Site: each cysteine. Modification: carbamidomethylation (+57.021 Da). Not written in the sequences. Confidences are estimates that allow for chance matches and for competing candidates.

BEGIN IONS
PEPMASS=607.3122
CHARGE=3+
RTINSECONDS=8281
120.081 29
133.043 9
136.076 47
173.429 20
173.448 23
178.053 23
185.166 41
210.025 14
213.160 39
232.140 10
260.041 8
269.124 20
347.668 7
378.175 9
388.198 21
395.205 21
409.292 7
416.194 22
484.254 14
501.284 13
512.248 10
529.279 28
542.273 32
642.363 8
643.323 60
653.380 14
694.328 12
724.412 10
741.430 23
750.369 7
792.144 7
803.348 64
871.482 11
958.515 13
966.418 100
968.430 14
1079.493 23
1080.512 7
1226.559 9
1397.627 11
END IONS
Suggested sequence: IVLPGNFLYCTFYGR, probability 0.99
Formula: C87H126N20O21S | Bonds covered: 10 of 14 | Protein's organism: Mus musculus
Identified fragments: 120.081 = Imm-F; 133.043 = Imm-C(cam); 136.076 = Imm-Y; 185.166 = a2+; 213.160 = b2+; 232.140 = y2+; 269.124 = internal-PGN; 378.175 = y3-NH3+; 395.205 = y3+; 416.194 = internal-PGNF; 529.279 = internal-PGNFL; 542.273 = y4+; 643.323 = y5+; 724.412 = b7-NH3+; 741.430 = b7+; 803.348 = y6+; 966.418 = y7+; 1079.493 = y8+; 1226.559 = y9+; 1397.627 = y11+

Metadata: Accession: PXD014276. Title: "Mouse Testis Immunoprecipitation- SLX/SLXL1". This one is from Mus musculus. Recorded for this sample: material: testis lysate; treatment: SLX/SLXL1 antibody immunoprecipitation. The protein sample was treated with trypsin for digestion. Fragmented by HCD.